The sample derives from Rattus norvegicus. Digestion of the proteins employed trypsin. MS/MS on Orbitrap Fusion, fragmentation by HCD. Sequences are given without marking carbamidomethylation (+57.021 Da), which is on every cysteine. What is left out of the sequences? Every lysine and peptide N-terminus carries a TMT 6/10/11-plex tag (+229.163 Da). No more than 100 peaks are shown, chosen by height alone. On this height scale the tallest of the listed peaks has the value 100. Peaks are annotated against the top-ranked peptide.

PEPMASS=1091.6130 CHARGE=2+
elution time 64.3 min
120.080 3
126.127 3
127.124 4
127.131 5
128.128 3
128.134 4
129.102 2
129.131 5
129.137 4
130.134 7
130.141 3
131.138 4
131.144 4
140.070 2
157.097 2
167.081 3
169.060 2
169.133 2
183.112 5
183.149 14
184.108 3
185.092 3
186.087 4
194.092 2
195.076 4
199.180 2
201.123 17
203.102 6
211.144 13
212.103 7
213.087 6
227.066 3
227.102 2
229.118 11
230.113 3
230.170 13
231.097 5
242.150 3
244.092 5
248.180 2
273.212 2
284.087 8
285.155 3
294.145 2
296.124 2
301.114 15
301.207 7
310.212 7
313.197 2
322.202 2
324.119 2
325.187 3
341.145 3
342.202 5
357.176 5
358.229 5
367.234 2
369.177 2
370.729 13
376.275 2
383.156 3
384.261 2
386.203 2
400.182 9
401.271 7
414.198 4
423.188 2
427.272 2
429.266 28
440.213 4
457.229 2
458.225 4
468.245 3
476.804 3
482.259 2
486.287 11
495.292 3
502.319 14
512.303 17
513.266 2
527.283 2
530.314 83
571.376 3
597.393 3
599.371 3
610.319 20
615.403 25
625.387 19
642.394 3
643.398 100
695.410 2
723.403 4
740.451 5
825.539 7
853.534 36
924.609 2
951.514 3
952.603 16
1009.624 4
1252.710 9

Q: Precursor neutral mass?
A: A neutral mass of 2181.211 Da follows from (m/z − 1.00728) × 2.

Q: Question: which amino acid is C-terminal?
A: V = valine.

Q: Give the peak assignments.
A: 301.207 -> b1+, 358.229 -> b2+, 429.266 -> b3+, 530.314 -> b4+, 643.398 -> b5+, 740.451 -> b6+, 853.534 -> b7+, 952.603 -> b8+, 1009.624 -> b9+, 1252.710 -> b11+, 229.118 -> y2-H2O+, 458.225 -> y4-H2O+, 512.303 -> b4-H2O+, 625.387 -> b5-H2O+, 273.212 -> a1+, 401.271 -> a3+, 502.319 -> a4+, 615.403 -> a5+, 825.539 -> a7+, 924.609 -> a8+, 129.102 -> int(VG-CO), 157.097 -> int(VG), 183.149 -> int(IP-CO), 186.087 -> int(GQ), 203.102 -> int(TE-CO), 211.144 -> int(IP), 212.103 -> int(QT-H2O), 213.087 -> int(TE-H2O), 230.113 -> int(QT), 231.097 -> int(TE), 242.150 -> int(LQ), 244.092 -> int(QD), 285.155 -> int(VGQ), 301.114 -> int(GQD), 310.212 -> int(PLV), 342.202 -> int(DII), 357.176 -> int(QDI), 367.234 -> int(PLVG), 400.182 -> int(VGQD), 414.198 -> int(GQDI), 457.229 -> int(DIID), 495.292 -> int(PLVGQ), 610.319 -> int(PLVGQD), 230.170 -> cleaved tag, 126.127 -> tag reporter, 127.124 -> tag reporter, 127.131 -> tag reporter, 128.128 -> tag reporter, 128.134 -> tag reporter, 129.131 -> tag reporter, 129.137 -> tag reporter, 130.134 -> tag reporter, 130.141 -> tag reporter, 131.138 -> tag reporter, 131.144 -> tag reporter

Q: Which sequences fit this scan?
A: AGATIPLVGQDIIDLQTEV
Reliability: very high

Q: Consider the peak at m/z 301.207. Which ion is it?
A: m/z 301.207 is b1+: the first residue (A), charge 1+.